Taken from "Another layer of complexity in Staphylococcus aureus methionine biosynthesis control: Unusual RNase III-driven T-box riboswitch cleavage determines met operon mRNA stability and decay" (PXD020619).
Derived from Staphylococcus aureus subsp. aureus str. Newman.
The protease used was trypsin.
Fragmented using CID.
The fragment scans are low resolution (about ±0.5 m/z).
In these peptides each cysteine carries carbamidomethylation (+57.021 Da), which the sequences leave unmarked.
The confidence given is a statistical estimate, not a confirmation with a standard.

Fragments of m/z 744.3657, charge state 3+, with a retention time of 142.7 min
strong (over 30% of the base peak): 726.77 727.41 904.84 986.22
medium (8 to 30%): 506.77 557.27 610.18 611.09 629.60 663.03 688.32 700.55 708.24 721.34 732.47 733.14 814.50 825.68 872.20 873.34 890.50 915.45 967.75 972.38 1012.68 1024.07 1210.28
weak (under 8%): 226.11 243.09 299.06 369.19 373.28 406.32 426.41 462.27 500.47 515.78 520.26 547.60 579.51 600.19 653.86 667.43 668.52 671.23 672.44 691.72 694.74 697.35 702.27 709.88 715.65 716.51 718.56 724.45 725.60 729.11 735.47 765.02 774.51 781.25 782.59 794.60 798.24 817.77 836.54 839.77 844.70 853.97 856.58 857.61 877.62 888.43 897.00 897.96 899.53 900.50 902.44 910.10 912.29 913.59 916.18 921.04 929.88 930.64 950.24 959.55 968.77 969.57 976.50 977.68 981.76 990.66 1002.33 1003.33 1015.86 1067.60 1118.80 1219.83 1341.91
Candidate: NQYGNLSLLDTPTFFFGMR(+10) - 0.99
Molecular formula: C96[13C]6H149N21[15N]4O29S; Monoisotopic mass: 2230.0756 Da; Bond coverage: 12 of 18; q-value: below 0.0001; From protein: Pyruvate carboxylase (pycA, A0A0H3JRU9); Species: Staphylococcus aureus; Stretches of unproven order: N1-Q2, G4-S7, L9-D10, G17-M18
Annotation:
y3 +GMR(+10)	373.28
y4 +F	520.26
y5 +F	667.43
y6 +F	814.50
y7 +T	915.45
y8 +P	1012.68
y8 2+	506.77
y9 2+ +T	557.27
y12 2+ +LLD	727.41
y16 2+	913.59
b2 +NQ	243.09
b3 +Y	406.32
b8	890.50
b11 2+ +LDT	610.18
b18 2+	1024.07
y17-H2O 2+	986.22
b13-H2O 2+	700.55